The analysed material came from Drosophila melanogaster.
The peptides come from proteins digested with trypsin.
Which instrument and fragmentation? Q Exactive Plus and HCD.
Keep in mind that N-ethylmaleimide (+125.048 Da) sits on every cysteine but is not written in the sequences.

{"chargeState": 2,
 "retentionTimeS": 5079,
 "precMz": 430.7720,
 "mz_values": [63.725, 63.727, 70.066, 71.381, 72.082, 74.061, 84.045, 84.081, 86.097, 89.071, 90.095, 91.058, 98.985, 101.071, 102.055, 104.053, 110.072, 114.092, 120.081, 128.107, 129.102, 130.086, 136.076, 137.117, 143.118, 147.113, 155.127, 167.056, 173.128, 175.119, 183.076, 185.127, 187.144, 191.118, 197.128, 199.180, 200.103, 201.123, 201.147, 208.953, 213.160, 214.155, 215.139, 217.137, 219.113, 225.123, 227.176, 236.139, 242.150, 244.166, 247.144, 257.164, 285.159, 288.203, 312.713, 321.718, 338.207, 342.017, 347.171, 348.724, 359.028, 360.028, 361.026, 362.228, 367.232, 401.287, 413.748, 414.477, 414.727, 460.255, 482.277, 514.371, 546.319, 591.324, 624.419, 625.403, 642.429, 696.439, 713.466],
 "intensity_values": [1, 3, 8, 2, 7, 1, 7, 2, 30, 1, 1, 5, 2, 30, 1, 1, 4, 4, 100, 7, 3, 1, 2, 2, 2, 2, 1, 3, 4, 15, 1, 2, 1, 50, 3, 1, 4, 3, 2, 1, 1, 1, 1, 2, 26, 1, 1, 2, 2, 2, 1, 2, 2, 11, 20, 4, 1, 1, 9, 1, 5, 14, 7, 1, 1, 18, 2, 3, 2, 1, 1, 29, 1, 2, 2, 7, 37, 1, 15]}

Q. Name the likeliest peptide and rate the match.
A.
1) FAQLLLR	firm, 99%

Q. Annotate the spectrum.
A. 84.05 -> imm. Q-NH3, 86.10 -> imm. L/I, 101.07 -> imm. Q, 120.08 -> imm. F, 175.12 -> y1, 191.12 -> a2, 199.18 -> internal LL-CO, 200.10 -> internal AQ, 214.16 -> internal QL-CO, 219.11 -> b2, 227.18 -> internal LL, 242.15 -> internal QL, 288.20 -> y2, 321.72 -> y5++, 347.17 -> b3, 348.72 -> y6-NH3++, 401.29 -> y3, 460.26 -> b4, 514.37 -> y4, 625.40 -> y5-NH3, 642.43 -> y5, 696.44 -> y6-NH3, 713.47 -> y6

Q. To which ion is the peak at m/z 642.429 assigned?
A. That's y5 at m/z 642.429, in other words the last 5 residues (QLLLR), charge 1+.

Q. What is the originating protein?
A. Protein ultraspiracle (usp, P20153), residues 455 to 461 (not unique: other genes encoding it, 1).

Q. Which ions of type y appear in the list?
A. y1, y2, y3, y4, y5 and y6.

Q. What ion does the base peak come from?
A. The annotation at m/z 120.081 is imm. F, which stands for the immonium ion of phenylalanine.